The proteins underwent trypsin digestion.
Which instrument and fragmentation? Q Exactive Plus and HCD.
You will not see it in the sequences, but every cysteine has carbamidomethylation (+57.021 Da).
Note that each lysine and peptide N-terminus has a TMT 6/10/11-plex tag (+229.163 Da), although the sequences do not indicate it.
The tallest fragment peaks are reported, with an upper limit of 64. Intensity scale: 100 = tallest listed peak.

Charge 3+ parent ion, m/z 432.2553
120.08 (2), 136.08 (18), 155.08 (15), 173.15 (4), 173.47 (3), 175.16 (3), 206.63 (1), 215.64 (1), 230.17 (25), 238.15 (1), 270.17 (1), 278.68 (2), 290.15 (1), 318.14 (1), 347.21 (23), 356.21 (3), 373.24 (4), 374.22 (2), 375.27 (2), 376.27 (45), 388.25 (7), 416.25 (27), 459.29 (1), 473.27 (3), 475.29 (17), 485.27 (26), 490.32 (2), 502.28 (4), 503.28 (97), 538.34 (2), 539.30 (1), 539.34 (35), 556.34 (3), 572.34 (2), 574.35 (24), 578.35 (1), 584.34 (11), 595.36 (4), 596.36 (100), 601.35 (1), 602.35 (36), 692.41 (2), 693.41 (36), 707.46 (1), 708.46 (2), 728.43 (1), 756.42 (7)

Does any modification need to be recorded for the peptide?
None to report.

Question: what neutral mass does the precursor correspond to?
Take the m/z, subtract 1.00728, multiply what remains by 3, and you get 1293.744 Da.

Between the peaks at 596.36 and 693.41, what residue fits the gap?
The gap comes to 97.05. The residue that fits is proline (P), residue mass 97.05.

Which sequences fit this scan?
WSVPGYK
Certainty: 99%

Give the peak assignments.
[(376.27, "y1+"), (539.34, "y2+"), (270.17, "y2++"), (596.36, "y3+"), (693.41, "y4+"), (347.21, "y4++"), (416.25, "b1+"), (503.28, "b2+"), (602.35, "b3+"), (756.42, "b5+"), (578.35, "y3-H2O+"), (485.27, "b2-H2O+"), (584.34, "b3-H2O+"), (388.25, "a1+"), (475.29, "a2+"), (574.35, "a3+"), (728.43, "a5+"), (155.08, "internal-PG"), (318.14, "internal-PGY"), (136.08, "imm. Y"), (230.17, "cleaved tag")]

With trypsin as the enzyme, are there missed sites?
None present.

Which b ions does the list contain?
b1, b2, b3 and b5.

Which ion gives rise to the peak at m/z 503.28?
Peak m/z 503.28 -> b2+: the first 2 residues (WS), charge 1+.